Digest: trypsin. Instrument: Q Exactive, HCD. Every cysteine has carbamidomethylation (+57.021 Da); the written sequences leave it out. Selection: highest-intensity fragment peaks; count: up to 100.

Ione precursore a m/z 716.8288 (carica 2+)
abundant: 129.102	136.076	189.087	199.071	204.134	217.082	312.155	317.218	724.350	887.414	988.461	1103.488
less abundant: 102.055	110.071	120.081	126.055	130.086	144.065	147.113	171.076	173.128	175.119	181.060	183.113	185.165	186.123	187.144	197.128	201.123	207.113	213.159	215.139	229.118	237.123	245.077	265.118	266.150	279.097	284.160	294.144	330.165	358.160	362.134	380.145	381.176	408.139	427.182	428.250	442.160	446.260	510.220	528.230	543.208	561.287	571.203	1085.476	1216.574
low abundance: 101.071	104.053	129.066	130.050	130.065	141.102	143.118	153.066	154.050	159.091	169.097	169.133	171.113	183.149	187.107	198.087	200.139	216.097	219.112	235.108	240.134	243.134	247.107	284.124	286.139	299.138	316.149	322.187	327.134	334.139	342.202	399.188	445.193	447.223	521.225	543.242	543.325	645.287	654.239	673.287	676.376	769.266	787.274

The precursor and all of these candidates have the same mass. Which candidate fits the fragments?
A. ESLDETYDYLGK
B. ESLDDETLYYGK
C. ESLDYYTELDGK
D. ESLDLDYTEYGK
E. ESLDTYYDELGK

(E)
Matches among the b and y ions: 9 for A, 8 for B, 9 for C, 8 for D and 13 for E.

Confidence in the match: very high, 99%
Interpreted peaks:
102.055: a1
129.102: y1-H2O
130.086: y1-NH3
136.076: imm(Y)
143.118: int(LG-CO)
147.113: y1
171.113: int(LG)
173.128: int(SL-CO)
183.113: int(SL-H2O)
186.123: y2-H2O
187.107: y2-NH3
189.087: a2
199.071: b2-H2O
201.123: int(SL)
204.134: y2
215.139: int(EL-CO)
217.082: b2
229.118: int(LD)
237.123: int(TY-CO)
243.134: int(EL)
245.077: int(DE)
247.107: int(TY-H2O)
265.118: int(TY)
279.097: int(YD)
299.138: int(YY-CO)
312.155: b3-H2O
316.149: int(SLD)
317.218: y3
327.134: int(YY)
330.165: b3
358.160: int(DEL)
362.134: int(DTY-H2O)
380.145: int(DTY)
408.139: int(YDE)
427.182: b4-H2O
428.250: y4-H2O
442.160: int(YYD)
445.193: b4
446.260: y4
521.225: int(YDEL)
528.230: b5-H2O
543.208: int(DTYY)
543.242: y9-H2O++
561.287: y5
571.203: int(YYDE)
724.350: y6
887.414: y7
988.461: y8
1085.476: y9-H2O
1103.488: y9
1216.574: y10